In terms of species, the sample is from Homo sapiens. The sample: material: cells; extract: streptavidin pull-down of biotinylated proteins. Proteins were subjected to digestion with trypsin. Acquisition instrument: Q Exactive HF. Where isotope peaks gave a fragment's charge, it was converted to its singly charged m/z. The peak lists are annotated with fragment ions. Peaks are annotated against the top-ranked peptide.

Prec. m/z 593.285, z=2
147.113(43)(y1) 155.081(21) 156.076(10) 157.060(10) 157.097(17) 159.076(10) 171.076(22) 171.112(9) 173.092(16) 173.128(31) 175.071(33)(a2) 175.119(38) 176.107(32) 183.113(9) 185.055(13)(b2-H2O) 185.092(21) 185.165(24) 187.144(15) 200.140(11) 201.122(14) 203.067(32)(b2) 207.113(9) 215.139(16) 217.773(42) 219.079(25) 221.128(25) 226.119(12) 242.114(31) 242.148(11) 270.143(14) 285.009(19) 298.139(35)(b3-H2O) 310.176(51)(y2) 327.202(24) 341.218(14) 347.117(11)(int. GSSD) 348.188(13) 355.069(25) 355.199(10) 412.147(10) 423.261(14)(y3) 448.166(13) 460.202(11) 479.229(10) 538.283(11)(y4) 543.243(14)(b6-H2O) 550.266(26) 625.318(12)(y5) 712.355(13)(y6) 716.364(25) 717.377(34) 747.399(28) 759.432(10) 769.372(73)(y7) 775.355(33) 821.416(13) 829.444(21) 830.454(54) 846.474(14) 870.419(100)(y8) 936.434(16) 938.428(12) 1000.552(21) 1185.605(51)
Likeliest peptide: DSLTGSSDLYK
How sure: 0.99
PTMs: none | Monoisotopic mass: 1184.5561 Da | Bond coverage: 9 of 10 | Neutral mass: 1184.555 Da | Residues the ladder does not order: D1-S2